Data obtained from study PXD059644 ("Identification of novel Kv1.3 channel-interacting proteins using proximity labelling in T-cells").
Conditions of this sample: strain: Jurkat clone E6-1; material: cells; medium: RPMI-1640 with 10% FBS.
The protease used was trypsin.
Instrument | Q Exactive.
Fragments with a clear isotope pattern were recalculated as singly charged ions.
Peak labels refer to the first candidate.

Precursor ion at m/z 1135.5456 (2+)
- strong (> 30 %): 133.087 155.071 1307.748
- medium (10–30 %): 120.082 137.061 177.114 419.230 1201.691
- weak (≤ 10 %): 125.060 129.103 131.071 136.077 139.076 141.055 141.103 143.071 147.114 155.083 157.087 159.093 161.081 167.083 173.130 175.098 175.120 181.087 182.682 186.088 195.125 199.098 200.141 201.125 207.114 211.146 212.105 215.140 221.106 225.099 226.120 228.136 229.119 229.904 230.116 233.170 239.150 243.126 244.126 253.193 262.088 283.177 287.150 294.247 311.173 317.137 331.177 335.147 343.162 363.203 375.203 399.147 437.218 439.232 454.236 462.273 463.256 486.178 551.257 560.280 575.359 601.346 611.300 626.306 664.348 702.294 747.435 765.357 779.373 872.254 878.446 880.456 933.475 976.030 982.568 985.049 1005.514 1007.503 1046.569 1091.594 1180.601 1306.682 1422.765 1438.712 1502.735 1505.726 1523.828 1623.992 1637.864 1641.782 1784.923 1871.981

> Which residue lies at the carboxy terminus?
Arginine (R)

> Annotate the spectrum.
175.12 (y1), 363.20 (y3), 462.27 (y4), 575.36 (y5), 982.57 (y8), 1307.75 (y11), 1422.77 (y12), 1523.83 (y13), 1637.86 (y14), 1784.92 (y15), 1871.98 (y16), 262.09 (b2), 399.15 (b3), 486.18 (b4), 335.15 (b3-64), 120.08 (immonium F)

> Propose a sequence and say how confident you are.
NM(+15.99)HSFNTDPEVFIFLVSTR [confident]

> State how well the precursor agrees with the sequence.
Calc. m/z 1135.5492, error -3.1 ppm.

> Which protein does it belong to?
Lymphoid-specific helicase (HELLS, Q9NRZ9), residues 657 to 675.